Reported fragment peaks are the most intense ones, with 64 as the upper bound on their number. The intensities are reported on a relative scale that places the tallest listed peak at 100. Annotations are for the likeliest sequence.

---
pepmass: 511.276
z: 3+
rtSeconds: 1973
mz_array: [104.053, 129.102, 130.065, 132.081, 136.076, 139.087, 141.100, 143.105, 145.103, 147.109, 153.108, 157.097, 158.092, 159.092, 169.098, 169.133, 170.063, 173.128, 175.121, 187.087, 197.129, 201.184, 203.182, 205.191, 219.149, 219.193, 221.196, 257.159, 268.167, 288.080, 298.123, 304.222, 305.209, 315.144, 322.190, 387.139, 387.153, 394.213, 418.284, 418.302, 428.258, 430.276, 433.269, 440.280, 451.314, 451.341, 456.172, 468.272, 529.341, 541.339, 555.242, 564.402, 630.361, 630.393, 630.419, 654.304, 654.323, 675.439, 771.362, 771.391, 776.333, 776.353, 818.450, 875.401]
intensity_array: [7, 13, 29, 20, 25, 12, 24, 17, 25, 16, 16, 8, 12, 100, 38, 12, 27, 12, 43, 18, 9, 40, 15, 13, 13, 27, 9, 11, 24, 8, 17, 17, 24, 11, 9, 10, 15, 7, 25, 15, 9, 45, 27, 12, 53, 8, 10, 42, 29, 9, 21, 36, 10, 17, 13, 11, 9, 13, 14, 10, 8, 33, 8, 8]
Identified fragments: 175.121 is y1 +R, 430.276 is y4 +GVV, 529.341 is y5 +V, 630.393 is y6 +T, 818.450 is y8 +GM, 468.272 is b1 +[iTRAQ8plex]-Y, 771.362 is b4 +MDG, 158.092 is y1-NH3, 257.159 is y2-NH3, 440.280 is a1, 104.053 is immonium M, 136.076 is immonium Y, 305.209 is intact tag
Peptide call: [iTRAQ8plex]-YMDGMTVGVVR 0.90
Modified residues: an iTRAQ 8-plex tag on the N-terminus
Bonds covered: 7 of 10
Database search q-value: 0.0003
From protein: Fibulin-1 (FBLN1, A0ABI7Y0U6)
Position in protein: 653-663
Order not shown by the fragments: M2-D3, G8-V10

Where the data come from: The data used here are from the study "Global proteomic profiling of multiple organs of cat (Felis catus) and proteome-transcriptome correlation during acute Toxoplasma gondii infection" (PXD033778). organism=Felis catus. The protease here was trypsin. These spectra were measured on TripleTOF 5600.